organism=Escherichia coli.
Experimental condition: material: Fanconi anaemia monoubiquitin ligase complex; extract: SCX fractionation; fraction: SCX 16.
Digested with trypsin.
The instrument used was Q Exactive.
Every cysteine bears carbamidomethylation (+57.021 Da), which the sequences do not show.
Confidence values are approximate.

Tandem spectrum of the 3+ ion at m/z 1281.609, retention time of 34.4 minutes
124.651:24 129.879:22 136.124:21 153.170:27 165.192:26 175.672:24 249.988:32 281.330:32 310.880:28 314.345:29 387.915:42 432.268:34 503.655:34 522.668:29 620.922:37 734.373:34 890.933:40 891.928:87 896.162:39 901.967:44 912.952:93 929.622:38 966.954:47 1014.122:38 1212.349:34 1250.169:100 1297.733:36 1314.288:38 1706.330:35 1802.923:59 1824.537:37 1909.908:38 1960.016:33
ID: no reliable match
Neutral mass: 3841.805 Da